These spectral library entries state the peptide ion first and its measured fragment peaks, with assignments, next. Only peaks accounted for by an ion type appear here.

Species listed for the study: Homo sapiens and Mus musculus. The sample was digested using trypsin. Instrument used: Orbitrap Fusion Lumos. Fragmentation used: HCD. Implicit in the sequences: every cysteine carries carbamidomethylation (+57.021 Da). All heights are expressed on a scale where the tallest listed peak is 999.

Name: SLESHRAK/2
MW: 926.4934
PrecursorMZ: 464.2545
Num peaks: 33
147.113 29 y1
173.129 999 a2
201.123 298 b2
215.139 15 internal-LE-CO
218.150 28 y2
243.134 23 internal-LE
256.159 16 y4^2
299.675 78 y5^2
312.156 11 b3-H2O
330.166 59 b3
346.678 15 b6-H2O^2
355.191 148 y6-H2O^2
355.686 30 b6^2
364.196 210 y6^2
374.251 80 y3
391.202 24 b7^2
411.733 15 y7-H2O^2
417.198 11 b4
420.738 134 y7^2
455.249 117 prec-H2O^2
455.745 42 prec-NH3^2
510.243 29 internal-ESHR
511.310 155 y4
580.331 36 y5-H2O
581.317 19 y5-NH3
598.342 532 y5
692.348 17 b6-H2O
709.373 132 y6-H2O
710.360 101 b6
727.384 922 y6
753.399 13 a7
781.394 36 b7
840.467 11 y7
P(correct): 99%